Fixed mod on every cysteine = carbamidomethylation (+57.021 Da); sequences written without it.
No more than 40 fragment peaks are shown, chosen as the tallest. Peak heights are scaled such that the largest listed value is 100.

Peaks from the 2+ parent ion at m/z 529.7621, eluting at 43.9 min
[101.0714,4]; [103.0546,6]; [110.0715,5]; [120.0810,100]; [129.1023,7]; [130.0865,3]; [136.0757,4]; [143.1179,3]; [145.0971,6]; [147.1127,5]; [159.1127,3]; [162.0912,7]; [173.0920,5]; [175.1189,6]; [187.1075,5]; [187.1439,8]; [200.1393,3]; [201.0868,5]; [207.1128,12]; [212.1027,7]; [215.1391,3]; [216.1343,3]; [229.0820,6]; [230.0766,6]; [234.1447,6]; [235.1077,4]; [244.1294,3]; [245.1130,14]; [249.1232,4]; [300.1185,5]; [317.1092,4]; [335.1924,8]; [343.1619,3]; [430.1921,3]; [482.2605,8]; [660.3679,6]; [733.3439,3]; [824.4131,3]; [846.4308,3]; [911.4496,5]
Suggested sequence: FSDNIFTSK
Estimated confidence: 0.99
Runners-up: nothing close
PTMs: none
Chemical formula: C48H71N11O16
Explained intensity: 61%
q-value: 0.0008
Protein match: Uncharacterized protein (SEA0044, Q8GIS8)
Measured neutral mass: 1057.510 Da
Fragment matches:
ion	m/z
immonium F	120.0810
y1-H2O	129.1023
y1-NH3	130.0865
y1	147.1127
a2	207.1128
y2-H2O	216.1343
int(DN)	230.0766
y2	234.1447
b2	235.1077
int(FT)	249.1232
int(SDN)	317.1092
y3	335.1924
int(DNI)	343.1619
int(SDNI)	430.1921
y4	482.2605
y7	824.4131
y8	911.4496

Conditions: The biological material was derived from Synechococcus elongatus PCC 7942 = FACHB-805. The study examines how thylakoid membranes and photosynthetic complexes are formed in the cyanobacterium Synechococcus elongatus PCC 7942. Thylakoid biogenesis was modulated by light: cultures were grown 14 days under growth light or high light, then the high-light culture was moved to low light for 5 days. Thylakoid membrane proteomes were compared across these stages by label-free quantification. Conditions of this sample: strain: PCC 7942; material: isolated thylakoid membranes; genotype: wild type; medium: BG11; treatment: growth light (40 µmol photons m-2 s-1); time: 14 days. The proteins had been digested by trypsin. For these measurements the instrument was Q Exactive.